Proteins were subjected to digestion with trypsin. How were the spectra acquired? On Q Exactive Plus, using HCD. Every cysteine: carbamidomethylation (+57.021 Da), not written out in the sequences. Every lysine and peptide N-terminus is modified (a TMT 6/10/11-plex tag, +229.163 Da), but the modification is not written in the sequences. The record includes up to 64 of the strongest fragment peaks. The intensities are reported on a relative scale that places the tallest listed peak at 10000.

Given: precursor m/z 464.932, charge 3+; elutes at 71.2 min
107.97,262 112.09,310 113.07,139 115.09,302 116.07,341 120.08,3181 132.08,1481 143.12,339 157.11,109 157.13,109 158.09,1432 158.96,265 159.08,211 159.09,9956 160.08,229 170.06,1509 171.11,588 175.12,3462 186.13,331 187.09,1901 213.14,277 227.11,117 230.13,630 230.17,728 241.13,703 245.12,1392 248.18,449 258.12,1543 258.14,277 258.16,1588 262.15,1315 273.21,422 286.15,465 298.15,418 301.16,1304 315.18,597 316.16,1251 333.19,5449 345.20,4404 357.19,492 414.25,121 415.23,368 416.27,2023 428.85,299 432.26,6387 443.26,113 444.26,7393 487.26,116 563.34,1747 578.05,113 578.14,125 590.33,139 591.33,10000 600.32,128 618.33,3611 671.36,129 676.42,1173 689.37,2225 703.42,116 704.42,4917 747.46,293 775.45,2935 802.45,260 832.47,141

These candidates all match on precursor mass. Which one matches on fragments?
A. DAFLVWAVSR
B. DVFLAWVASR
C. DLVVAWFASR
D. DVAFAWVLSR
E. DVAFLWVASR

Option: B; peptide: DVFLAWVASR.

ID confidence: 99%
Ions assigned:
175.12	y1
262.15	y2
333.19	y3
432.26	y4
618.33	y5
689.37	y6
802.45	y7
345.20	b1
444.26	b2
591.33	b3
704.42	b4
775.45	b5
157.11	y1-H2O
158.09	y1-NH3
245.12	y2-NH3
315.18	y3-H2O
316.16	y3-NH3
414.25	y4-H2O
415.23	y4-NH3
600.32	y5-H2O
301.16	y5-NH3²⁺
671.36	y6-H2O
416.27	a2
563.34	a3
676.42	a4
747.46	a5
143.12	internal-VA-CO
159.08	internal-AS
171.11	internal-VA
230.13	internal-AW-CO
258.12	internal-AW
258.14	internal-VAS
258.16	internal-WV-CO
286.15	internal-WV
357.19	internal-AWV
112.09	R-NH3 immonium
120.08	F immonium
159.09	W immonium
230.17	intact tag